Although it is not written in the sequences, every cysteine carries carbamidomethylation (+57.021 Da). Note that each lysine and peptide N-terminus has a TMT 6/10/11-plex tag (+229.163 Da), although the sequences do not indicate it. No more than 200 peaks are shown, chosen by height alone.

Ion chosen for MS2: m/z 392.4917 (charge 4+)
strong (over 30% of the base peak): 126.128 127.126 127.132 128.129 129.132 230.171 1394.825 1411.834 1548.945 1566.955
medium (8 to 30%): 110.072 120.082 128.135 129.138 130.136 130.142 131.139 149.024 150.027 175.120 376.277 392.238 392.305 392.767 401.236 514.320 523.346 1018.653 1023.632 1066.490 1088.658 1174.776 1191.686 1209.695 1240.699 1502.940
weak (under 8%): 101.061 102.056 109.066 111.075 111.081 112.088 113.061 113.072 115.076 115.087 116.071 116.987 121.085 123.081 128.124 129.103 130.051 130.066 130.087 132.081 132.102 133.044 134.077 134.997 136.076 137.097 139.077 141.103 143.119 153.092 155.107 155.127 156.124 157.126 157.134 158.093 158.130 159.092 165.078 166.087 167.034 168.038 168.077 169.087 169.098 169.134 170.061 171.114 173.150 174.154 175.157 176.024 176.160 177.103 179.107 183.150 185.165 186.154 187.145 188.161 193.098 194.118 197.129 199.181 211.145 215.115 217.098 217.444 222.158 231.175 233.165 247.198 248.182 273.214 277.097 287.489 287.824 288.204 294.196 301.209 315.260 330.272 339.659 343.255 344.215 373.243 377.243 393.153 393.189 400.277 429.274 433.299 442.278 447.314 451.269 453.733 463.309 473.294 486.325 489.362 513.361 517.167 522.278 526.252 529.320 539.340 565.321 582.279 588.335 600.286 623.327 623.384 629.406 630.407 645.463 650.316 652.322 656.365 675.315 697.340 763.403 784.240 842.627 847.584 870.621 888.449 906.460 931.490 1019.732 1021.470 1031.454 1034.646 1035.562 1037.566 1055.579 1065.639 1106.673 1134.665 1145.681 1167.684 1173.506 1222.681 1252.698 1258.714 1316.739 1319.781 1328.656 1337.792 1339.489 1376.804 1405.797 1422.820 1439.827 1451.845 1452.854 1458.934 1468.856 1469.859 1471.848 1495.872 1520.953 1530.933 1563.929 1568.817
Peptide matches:
1. AVLKPEGK with a calcium ion in place of two protons (+37.947 Da); the site is not settled (prob. 35%)
2. another sequence or form (prob. 65%)
Measured neutral mass: 1565.938 Da
Marked peaks:
- 126.128: tag reporter
- 127.126: tag reporter
- 127.132: tag reporter
- 128.124: tag reporter
- 128.129: tag reporter
- 128.135: tag reporter
- 129.132: tag reporter
- 129.138: tag reporter
- 130.136: tag reporter
- 130.142: tag reporter
- 131.139: tag reporter
- 230.171: cleaved tag
- 231.175: cleaved tag iso1
- 273.214: a1
- 301.209: b1
- 376.277: y1
- 400.277: b2
- 433.299: y2
- 513.361: b3
- 582.279: y3-H2O
- 600.286: y3
- 697.340: y4
- 842.627: a4
- 870.621: b4
- 1037.566: y5-NH3
- 1106.673: a6
- 1134.665: b6
- 1167.684: y6
- 1191.686: b7
- 1566.955: parent

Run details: Source organism: Cupriavidus necator H16. Conditions of this sample: strain: H16; material: cells. Digestion was done with trypsin. MS instrument: Q Exactive. Fragments with a clear isotope pattern were recalculated as singly charged ions.